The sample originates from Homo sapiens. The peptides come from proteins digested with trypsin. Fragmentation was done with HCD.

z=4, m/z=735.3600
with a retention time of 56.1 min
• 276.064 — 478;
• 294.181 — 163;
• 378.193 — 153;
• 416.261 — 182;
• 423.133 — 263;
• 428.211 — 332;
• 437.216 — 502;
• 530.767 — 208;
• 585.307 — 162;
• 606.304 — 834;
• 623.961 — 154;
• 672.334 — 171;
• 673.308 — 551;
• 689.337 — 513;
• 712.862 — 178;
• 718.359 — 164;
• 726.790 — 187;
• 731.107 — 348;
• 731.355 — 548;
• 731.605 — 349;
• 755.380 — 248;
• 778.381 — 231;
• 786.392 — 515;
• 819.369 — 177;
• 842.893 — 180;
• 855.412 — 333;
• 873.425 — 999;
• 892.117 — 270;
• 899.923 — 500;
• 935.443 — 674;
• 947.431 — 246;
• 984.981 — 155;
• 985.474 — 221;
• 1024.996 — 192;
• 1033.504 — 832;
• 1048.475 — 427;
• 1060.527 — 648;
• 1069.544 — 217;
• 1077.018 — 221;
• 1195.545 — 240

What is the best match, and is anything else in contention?
RLNEC[+57.0215]ISPVANEMNHLPAHSHDLQR [99%]

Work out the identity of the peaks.
y6^2+: 378.193
y3: 416.261
b7-H2O^2+: 428.211
b7^2+: 437.216
y9^2+: 530.767
y16^3+: 623.961
b5: 673.308
y18^3+: 689.337
y12^2+: 712.862
precursor-NH3^4+: 731.107
precursor-NH3^4+ iso1: 731.355
precursor-NH3^4+ iso2: 731.605
y6: 755.380
y13^2+: 778.381
b6: 786.392
b7-H2O: 855.412
b7: 873.425
y15^2+: 899.923
y16^2+: 935.443
y17^2+: 984.981
y18-NH3^2+: 1024.996
y18^2+: 1033.504
y9: 1060.527
b9: 1069.544
y19^2+: 1077.018

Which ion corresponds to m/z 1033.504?
For m/z 1033.504, the assignment is y18^2+: the last 18 residues (PVANEMNHLPAHSHDLQR), charge 2+.

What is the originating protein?
Nuclear autoantigen Sp-100 (SP100, P23497), residues 12 to 36.

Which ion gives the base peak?
Peak m/z 873.425 -> b7: the first 7 residues (RLNECIS), charge 1+.